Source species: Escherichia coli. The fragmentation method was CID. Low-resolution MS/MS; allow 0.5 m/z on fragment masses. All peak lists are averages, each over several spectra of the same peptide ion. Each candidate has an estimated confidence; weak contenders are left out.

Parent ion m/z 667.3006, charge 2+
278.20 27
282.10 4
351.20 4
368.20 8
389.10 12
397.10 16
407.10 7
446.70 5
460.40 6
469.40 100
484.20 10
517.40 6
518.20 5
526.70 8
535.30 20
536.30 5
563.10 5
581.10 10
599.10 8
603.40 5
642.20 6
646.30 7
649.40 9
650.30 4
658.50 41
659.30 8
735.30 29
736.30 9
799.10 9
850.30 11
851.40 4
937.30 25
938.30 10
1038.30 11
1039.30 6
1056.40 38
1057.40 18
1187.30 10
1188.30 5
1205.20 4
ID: Q(pyro)GLDSDAEKEMK 0.99
Modifications: cyclisation to pyroglutamate on Q1 | Elemental formula: C54H88N14O23S | Theoretical neutral mass: 1332.5867 Da | Backbone bonds with an ion: 8 of 11 | Protein match: Thiol:disulfide interchange protein DsbC (dsbC, P0AEG6) | Residues: 146-157 | Organism: Escherichia coli | Order taken from the database: Q1-L3, A7-E8
Peak identities:
469.40: y8²⁺
658.50: precursor-H2O²⁺
1056.40: b10
735.30: y6
278.20: y2
937.30: y8
535.30: y4
1057.40: b10 M+1
397.10: b4
389.10: y3-H2O
1038.30: b10-H2O
850.30: y7
581.10: b6-H2O
938.30: y8 M+1
484.20: b5
1187.30: b11
736.30: y6 M+1
799.10: b8
526.70: y9²⁺
368.20: y6²⁺
599.10: b6
407.10: y3
646.30: y5-H2O
642.20: a7
536.30: y4 M+1
1188.30: b11 M+1
851.40: y7 M+1
282.10: b3